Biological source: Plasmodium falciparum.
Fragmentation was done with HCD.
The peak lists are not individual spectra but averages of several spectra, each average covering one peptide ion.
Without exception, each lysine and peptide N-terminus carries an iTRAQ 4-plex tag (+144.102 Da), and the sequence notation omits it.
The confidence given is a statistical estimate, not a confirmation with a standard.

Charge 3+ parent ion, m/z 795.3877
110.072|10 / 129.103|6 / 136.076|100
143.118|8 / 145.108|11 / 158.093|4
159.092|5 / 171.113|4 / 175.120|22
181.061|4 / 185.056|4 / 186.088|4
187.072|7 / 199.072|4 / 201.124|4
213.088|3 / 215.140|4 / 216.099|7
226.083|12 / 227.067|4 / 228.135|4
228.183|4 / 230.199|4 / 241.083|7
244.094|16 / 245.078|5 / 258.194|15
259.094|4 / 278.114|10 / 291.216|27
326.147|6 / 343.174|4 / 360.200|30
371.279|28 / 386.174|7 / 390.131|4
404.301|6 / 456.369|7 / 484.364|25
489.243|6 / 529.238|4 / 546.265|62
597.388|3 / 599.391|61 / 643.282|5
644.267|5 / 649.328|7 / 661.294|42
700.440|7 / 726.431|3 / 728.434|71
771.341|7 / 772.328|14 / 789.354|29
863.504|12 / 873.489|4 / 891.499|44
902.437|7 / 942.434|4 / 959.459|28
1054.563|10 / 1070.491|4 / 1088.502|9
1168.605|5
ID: LLIDEYYNEEGLQNGEGQR
Confidence: 99%
PTMs: only the fixed ones
Formula: C100[13C]3H158N27[15N]O37
Calculated mass: 2383.1414 Da
Intensity explained: 72%
Bond coverage: 12 of 18
Residues whose order the peaks leave open: E9-N14, G17-Q18
Fragment ions: y_1 (175.120); y_3 (360.200); y_4 (489.243); y_5 (546.265); b_1 (258.194); b_2 (371.279); b_3 (484.364); b_4 (599.391); b_5 (728.434); b_6 (891.499); b_7 (1054.563); b_8 (1168.605); y_1-NH3 (158.093); y_3-NH3 (343.174); y_5-NH3 (529.238); y_6-NH3 (643.282); y_7-NH3 (771.341); y_7-NH3 2+ (386.174); y_10-NH3 (1070.491); b_6-H2O (873.489); a_1 (230.199); a_3 (456.369); a_5 (700.440); a_6 (863.504); internal GL-CO (143.118); internal GL (171.113); internal GQ (186.088); internal EG (187.072); internal NE-CO (216.099); internal NE-H2O (226.083); internal DE-H2O (227.067); internal EE-H2O (241.083); internal NE (244.094); internal DE (245.078); internal EE (259.094); internal YN (278.114); imm Y (136.076); intact tag (145.108)